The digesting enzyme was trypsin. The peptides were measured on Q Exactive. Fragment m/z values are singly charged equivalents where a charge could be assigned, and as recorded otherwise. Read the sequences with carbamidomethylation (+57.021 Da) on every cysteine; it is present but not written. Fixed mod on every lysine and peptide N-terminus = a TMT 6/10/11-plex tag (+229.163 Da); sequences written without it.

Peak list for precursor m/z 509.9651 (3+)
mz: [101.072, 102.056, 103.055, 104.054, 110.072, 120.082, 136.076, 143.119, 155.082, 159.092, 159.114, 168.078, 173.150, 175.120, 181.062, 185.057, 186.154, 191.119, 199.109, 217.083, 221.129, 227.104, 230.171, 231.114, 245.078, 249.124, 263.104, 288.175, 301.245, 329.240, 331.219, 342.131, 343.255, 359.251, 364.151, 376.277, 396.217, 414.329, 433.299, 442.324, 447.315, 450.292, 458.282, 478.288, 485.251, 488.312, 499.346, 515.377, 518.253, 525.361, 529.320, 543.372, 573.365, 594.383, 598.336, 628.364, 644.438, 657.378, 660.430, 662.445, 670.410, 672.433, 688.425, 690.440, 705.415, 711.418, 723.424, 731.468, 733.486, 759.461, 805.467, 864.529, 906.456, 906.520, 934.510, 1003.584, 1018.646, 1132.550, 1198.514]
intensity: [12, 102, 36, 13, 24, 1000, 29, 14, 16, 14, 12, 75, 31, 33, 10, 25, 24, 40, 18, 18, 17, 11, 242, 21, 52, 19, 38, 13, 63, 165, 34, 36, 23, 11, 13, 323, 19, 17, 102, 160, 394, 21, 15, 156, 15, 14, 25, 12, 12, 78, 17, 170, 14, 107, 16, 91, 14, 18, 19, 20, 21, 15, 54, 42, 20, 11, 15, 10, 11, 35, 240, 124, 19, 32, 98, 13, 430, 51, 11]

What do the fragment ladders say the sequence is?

Precursor m/z 509.9651 at 3+ works out to 1526.873 Da neutral mass.

y series, C-terminal residue first, counted from water plus a proton (19.018):
y1 376.277: +357.259 = K(+229.16)
y2 447.315: +71.038 = A
y3 594.383: +147.068 = F
y4 723.424: +129.041 = E
Remainder from the last y ion to MH+: 804.46 = a stretch of undetermined residues

b ladder as read from the N-terminus, with a proton (1.007) as the base:
b1 329.240: +328.233 = V with the terminal +229.16
b2 442.324: +113.084 = L/I
b3 543.372: +101.048 = T
b4 690.440: +147.068 = F
b5 805.467: +115.027 = D
b6 934.510: +129.043 = E
From the final b ion to the whole peptide (MH+ minus water): 575.36 = a stretch of undetermined residues

VITFDEFAK matches; calculated mass 1526.875 Da. The steps do not tell L from I, so the letters chosen there are not shown by the ladders.

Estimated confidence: firm
Peak assignments: 376.277 y1+, 447.315 y2+, 594.383 y3+, 723.424 y4+, 329.240 b1+, 442.324 b2+, 543.372 b3+, 690.440 b4+, 805.467 b5+, 934.510 b6+, 359.251 y1-NH3+, 705.415 y4-H2O+, 525.361 b3-H2O+, 672.433 b4-H2O+, 301.245 a1+, 414.329 a2+, 515.377 a3+, 662.445 a4+, 906.520 a6+, 217.083 int. DE-CO, 221.129 int. TF-CO, 231.114 int. TF-H2O, 245.078 int. DE, 249.124 int. TF, 263.104 int. FD, 364.151 int. TFD, 102.056 imm. E, 120.082 imm. F, 230.171 intact tag